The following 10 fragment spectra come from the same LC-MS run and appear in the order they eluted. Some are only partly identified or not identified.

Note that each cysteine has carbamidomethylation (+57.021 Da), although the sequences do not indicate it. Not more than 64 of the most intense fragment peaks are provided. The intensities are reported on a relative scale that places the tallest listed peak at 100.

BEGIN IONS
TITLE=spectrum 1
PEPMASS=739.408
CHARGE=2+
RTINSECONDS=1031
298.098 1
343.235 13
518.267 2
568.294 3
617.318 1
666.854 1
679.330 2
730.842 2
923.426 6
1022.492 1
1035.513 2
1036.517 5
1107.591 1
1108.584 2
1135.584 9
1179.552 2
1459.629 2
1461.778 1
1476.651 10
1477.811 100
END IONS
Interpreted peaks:
- 343.24: y3 +PVK
- 923.43: b8
- 1036.52: b9 +I
- 1135.58: b10 +V
- 568.29: b10++
- 1107.59: a10
- 1477.81: prec
Possible sequences:
* HRPQSTTDIVPVK: 0.90
Bonds covered: 3 of 12; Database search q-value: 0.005; Precursor neutral mass: 1476.801 Da

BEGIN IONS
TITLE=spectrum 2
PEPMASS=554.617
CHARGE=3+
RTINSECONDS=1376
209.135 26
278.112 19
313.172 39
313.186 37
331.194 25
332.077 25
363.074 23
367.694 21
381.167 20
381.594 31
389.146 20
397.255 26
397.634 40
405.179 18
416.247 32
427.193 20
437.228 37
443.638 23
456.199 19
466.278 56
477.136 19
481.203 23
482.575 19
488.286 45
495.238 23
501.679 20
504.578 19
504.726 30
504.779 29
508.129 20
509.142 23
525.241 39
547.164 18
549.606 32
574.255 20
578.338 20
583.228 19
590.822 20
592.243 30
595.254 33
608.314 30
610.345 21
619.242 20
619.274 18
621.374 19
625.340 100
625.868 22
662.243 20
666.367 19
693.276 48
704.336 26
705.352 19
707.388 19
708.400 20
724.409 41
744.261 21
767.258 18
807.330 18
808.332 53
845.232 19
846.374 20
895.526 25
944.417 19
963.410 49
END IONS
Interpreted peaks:
- 488.29: y4
- 625.34: y5 +H
- 313.17: y5++
- 724.41: y6 +V
- 504.78: y9++ +NGI
- 590.82: y11++ +AT
- 608.31: y5-NH3
- 707.39: y6-NH3
- 807.33: b8-H2O
- 808.33: b8-NH3
Possible sequences:
* TDQHATNGIVHVVDR: 0.90
Bonds covered: 5 of 14; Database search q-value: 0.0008; Precursor neutral mass: 1660.829 Da

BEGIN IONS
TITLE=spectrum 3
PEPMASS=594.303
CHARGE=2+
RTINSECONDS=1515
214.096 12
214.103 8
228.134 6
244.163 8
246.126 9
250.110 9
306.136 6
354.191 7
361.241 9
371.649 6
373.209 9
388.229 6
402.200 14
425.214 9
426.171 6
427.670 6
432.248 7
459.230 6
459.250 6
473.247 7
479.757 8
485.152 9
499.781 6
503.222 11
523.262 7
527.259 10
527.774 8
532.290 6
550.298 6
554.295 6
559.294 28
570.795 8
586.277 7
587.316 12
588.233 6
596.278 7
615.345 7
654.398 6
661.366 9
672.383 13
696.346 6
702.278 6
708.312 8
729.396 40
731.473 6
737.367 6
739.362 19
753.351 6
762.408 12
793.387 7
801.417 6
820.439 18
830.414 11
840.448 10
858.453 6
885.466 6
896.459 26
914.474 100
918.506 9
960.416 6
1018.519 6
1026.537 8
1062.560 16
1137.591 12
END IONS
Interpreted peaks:
- 388.23: y3 +NVR
- 559.29: y5 +GN
- 672.38: y6 +L
- 729.40: y7 +G
- 914.47: y9 +GQ
- 840.45: y8-NH3
- 246.13: a2
- 228.13: internal-GLG
Possible sequences:
* CLGQGLGNNVR: 0.99
Bonds covered: 5 of 10; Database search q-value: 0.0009; Precursor neutral mass: 1186.591 Da

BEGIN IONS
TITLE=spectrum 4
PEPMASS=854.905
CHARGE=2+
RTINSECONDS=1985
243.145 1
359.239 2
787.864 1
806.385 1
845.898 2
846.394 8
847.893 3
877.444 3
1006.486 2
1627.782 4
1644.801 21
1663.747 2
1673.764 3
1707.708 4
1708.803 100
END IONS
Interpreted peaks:
- 359.24: y3 +LAR
- 877.44: y7
- 1006.49: y8 +E
- 243.15: b2 +KN
- 845.90: prec-H2O++
- 846.39: prec-NH3++
- 1708.80: prec
Possible sequences:
* KNTETEEEEM[Oxidation]LLAR: 0.45
* KNTETEEEEM[Oxidation]ILAR: 0.45
Precursor neutral mass: 1707.795 Da

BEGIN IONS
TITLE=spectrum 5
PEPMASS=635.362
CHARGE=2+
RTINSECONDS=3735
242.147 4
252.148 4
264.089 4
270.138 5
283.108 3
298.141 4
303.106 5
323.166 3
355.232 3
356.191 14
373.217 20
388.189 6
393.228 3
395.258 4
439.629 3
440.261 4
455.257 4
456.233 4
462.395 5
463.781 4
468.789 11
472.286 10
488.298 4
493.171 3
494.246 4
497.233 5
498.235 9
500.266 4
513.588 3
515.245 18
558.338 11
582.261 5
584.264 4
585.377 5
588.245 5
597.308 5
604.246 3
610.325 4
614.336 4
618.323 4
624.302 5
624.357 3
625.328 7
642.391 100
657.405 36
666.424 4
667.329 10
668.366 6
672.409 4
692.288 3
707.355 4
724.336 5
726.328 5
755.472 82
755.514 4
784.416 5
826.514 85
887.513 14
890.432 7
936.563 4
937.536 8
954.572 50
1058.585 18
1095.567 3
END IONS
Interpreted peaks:
- 373.22: y3 +PTR
- 472.29: y4 +V
- 642.39: y6 +GI
- 755.47: y7 +L
- 826.51: y8 +A
- 954.57: y9 +Q
- 515.25: b5
- 356.19: y3-NH3
- 455.26: y4-NH3
- 936.56: y9-H2O
- 937.54: y9-NH3
- 468.79: y9-H2O++
- 298.14: b3-H2O
- 497.23: b5-H2O
- 242.15: internal-IQ
- 355.23: internal-ALGI
Possible sequences:
* DSIQALGIVPTR: 0.99
Bonds covered: 6 of 11; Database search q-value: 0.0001; Precursor neutral mass: 1268.709 Da

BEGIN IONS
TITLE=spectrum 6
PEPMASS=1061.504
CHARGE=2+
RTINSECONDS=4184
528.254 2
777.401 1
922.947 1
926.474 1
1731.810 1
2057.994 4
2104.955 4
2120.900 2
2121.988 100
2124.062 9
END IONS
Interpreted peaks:
- 1731.81: y16
- 922.95: y17++ +L
- 528.25: b4
- 926.47: b8
- 2121.99: prec
Possible sequences:
* NYLHIGIDAAELQM[Oxidation]GDSMK: 0.30
* NYLHIGIDAAELQMGDSM[Oxidation]K: 0.30
* another sequence or form: 0.40
Precursor neutral mass: 2120.993 Da

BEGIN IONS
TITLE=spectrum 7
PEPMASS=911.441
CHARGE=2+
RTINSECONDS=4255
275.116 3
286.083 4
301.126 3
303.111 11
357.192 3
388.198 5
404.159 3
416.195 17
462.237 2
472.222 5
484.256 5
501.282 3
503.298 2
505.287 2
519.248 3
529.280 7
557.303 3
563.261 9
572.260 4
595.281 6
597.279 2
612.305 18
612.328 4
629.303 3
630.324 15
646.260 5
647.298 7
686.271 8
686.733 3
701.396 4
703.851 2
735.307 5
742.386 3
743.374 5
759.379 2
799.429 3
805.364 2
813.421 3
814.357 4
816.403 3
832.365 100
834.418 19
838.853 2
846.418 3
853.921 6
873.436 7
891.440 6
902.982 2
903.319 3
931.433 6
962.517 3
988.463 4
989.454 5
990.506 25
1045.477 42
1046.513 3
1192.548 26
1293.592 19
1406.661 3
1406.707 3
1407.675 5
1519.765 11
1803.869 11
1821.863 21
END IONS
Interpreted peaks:
- 563.26: y5
- 735.31: y7 +GD
- 832.37: y8 +P
- 931.43: y9 +V
- 988.46: y10 +G
- 1045.48: y11 +G
- 1192.55: y12 +F
- 1293.59: y13 +T
- 647.30: y13++
- 1406.66: y14 +L
- 703.85: y14++
- 1519.77: y15 +L
- 303.11: b3 +NGM
- 416.20: b4 +L
- 529.28: b5 +L
- 630.32: b6 +T
- 834.42: b8 +FG
- 891.44: b9 +G
- 990.51: b10 +V
- 814.36: y8-H2O
- 286.08: b3-NH3
- 759.38: b7-H2O
- 816.40: b8-H2O
- 873.44: b9-H2O
- 275.12: a3
- 388.20: a4
- 501.28: a5
- 1821.86: prec
- 1407.68: y14 iso1
Possible sequences:
* NGMLLTFGGVPGDSEEAK: 0.99
Bonds covered: 10 of 17; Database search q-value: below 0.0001; Precursor neutral mass: 1820.867 Da

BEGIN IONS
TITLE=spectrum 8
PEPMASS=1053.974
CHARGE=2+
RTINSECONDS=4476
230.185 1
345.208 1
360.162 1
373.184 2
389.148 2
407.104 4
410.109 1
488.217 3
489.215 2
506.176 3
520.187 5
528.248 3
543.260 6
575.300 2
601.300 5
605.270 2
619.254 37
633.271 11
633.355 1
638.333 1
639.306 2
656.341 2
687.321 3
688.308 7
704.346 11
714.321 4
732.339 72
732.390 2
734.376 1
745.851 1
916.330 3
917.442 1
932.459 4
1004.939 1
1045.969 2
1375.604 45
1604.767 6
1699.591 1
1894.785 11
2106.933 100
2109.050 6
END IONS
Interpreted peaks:
- 575.30: y5
- 932.46: y8 +EEV
- 1375.60: y12
- 688.31: y12++
- 1894.79: y16
- 373.18: b3 +VLC
- 488.22: b4 +D
- 619.25: b5 +M
- 732.34: b6 +I
- 714.32: b6-H2O
- 704.35: a6
- 2106.93: prec
- 389.15: internal-LCD
- 407.10: internal-CDM
- 520.19: internal-LCDM
Possible sequences:
* VLCDMIPCGEEEVDEAIK: 0.85
* another sequence or form: 0.15
Bonds covered: 7 of 17; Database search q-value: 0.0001; Precursor neutral mass: 2105.933 Da

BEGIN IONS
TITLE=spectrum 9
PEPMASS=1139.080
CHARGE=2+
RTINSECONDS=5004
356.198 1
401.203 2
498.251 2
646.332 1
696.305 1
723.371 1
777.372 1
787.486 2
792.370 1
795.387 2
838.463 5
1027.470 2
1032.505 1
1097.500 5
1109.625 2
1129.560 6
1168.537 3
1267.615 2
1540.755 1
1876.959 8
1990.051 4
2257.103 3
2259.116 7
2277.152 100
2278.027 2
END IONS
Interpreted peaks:
- 792.37: y7
- 1097.50: y10 +ASF
- 1168.54: y11 +A
- 1267.62: y12 +V
- 1876.96: y18
- 1990.05: y19 +L
- 401.20: b4
- 498.25: b5 +P
- 838.46: b8 +LQV
- 1109.63: b11 +TAV
- 2277.15: prec
Possible sequences:
* TGELPLQVTAVAASFM[Oxidation]GQDAVR: 0.90
Bonds covered: 8 of 21; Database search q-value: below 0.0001; Precursor neutral mass: 2276.145 Da

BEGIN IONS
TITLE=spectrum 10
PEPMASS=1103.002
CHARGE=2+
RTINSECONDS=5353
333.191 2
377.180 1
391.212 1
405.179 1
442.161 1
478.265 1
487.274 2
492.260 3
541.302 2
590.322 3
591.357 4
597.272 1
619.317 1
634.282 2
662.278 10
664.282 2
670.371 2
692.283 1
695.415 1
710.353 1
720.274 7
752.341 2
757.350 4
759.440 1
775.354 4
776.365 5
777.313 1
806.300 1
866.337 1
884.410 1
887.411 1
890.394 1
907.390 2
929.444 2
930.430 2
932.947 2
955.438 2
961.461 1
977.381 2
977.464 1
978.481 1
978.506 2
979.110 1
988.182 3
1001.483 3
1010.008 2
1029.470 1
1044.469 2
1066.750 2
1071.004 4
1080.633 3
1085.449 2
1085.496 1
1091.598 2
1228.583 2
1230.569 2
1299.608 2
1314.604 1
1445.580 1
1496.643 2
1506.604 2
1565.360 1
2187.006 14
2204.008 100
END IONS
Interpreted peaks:
- 333.19: y2 +WK
- 590.32: y5 +VTG
- 1228.58: y11
- 1299.61: y12 +A
- 662.28: b6
- 775.35: b7 +L
- 757.35: b7-H2O
- 634.28: a6
- 1071.00: prec-CH4SO++
Possible sequences:
* DFADNVLMAGDYM[Oxidation]GVVTGWK: 0.90
Bonds covered: 6 of 19; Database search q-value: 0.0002; Precursor neutral mass: 2203.989 Da

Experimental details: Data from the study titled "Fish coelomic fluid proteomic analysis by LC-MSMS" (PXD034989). For digestion, trypsin was used. The mass spectrometer was timsTOF Pro.